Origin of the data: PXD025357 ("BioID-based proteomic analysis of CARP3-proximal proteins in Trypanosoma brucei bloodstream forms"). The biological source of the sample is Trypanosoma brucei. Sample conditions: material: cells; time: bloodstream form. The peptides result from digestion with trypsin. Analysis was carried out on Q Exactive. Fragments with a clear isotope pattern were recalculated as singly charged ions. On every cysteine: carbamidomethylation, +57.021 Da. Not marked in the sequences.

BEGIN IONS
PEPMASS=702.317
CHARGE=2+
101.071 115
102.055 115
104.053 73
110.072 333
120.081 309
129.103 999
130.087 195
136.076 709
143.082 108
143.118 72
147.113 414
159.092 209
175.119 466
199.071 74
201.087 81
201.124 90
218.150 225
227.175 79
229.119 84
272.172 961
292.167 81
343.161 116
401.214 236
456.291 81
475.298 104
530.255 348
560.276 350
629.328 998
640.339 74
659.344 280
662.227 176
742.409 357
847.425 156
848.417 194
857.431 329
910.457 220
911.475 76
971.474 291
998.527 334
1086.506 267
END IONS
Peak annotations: a1 102.055; y1 175.119; b2-H2O 199.071; internal-DI-CO 201.124; internal-DI 229.119; y2 272.172; internal-NDI 343.161; y3 401.214; y4 530.255; y5 629.328; b6 662.227; y6 742.409; y7 857.431; y8 971.474; y9 1086.506
First choice: (ac)-SSTDNDIVEEPR, firm
Modifications: acetylation on the N-terminus; Formula: C56H90N16O26; Cleavages seen: 9 of 11